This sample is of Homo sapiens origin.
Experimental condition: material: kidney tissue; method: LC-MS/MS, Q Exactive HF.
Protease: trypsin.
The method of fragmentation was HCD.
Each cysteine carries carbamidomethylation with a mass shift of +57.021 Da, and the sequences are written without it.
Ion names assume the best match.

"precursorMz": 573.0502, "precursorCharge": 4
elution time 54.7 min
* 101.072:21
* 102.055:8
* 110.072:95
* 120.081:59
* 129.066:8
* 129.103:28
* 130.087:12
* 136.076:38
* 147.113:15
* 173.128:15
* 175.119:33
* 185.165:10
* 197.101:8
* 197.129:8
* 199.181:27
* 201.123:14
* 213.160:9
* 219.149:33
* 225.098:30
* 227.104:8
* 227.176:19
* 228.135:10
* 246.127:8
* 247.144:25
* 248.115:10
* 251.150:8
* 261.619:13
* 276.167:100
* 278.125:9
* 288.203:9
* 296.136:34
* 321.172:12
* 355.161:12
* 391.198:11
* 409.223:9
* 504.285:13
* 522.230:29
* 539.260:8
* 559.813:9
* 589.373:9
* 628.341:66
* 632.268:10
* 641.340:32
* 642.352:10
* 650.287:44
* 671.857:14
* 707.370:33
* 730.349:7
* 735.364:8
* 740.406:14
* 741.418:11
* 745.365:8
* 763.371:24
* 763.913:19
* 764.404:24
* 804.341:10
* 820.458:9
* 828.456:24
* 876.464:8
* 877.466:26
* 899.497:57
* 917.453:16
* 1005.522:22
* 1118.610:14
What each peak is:
175.12 → y1 +R
276.17 → y2 +T
391.20 → y3 +D
504.29 → y4 +L
641.34 → y5 +H
321.17 → y5++
740.41 → y6 +V
877.47 → y7 +H
1005.52 → y8 +Q
1118.61 → y9 +L
559.81 → y9++
628.34 → y10++ +H
671.86 → y11++ +S
707.37 → y12++ +A
763.91 → y13++ +L
820.46 → y14++ +L
225.10 → b2 +HS
296.14 → b3 +A
197.10 → b4++ +P
522.23 → b5 +E
261.62 → b5++
650.29 → b6 +Q
763.37 → b7 +L
876.46 → b8 +L
278.13 → b3-H2O
745.37 → b7-H2O
199.18 → int(LL-CO)
227.10 → int(PE)
227.18 → int(LL)
251.15 → int(HL)
355.16 → int(PEQ)
409.22 → int(LASH)
101.07 → imm. Q
102.06 → imm. E
110.07 → imm. H
Plausible peptides:
1) HSAPEQLLASHLQHVHLDTR [firm]
Molecular formula: C99H157N33O30
Calculated monoisotopic mass: 2288.1774 Da
Mass error: -2.5 ppm
Intensity explained: 62%
Protein match: Protein Shroom4 (SHROOM4, Q9ULL8)
Taxon: Homo sapiens
Observed mass: 2288.172 Da